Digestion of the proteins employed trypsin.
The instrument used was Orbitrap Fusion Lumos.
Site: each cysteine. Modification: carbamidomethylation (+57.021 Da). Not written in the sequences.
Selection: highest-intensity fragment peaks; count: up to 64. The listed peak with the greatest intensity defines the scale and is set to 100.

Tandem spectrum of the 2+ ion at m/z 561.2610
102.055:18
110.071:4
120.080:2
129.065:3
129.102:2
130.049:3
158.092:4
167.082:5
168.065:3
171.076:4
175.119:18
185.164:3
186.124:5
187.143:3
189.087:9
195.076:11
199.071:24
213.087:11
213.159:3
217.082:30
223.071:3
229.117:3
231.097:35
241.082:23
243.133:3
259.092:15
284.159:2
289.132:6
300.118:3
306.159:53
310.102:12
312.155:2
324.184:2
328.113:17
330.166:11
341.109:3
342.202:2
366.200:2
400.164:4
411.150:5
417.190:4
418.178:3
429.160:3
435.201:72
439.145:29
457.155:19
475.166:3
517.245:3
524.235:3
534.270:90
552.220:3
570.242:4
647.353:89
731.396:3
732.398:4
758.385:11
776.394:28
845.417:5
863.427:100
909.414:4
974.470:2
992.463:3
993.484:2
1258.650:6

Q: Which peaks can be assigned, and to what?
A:
y7: 863.427
y4: 534.270
y5: 647.353
y3: 435.201
y2: 306.159
a2: 231.097
int(ES): 217.082
y6: 776.394
int(ES-18): 199.071
b2-18: 241.082
b4-18: 457.155
y1: 175.119
a1: 102.055
b3-18: 328.113
b2: 259.092
y6-18: 758.385
int(SEL): 330.166
int(ES-28): 189.087
y2-17: 289.132
y7-18: 845.417
y1-17: 158.092
y3-18: 417.190
b5-18: 570.242
int(LV-28): 185.164
int(VE): 229.117
y4-17: 517.245
y8: 992.463
int(LV): 213.159
y3-17: 418.178
b4: 475.166
int(EL): 243.133
int(SEL-18): 312.155
int(ELV): 342.202
y5(2+): 324.184

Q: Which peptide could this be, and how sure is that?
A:
1. EESELVEMR [0.99]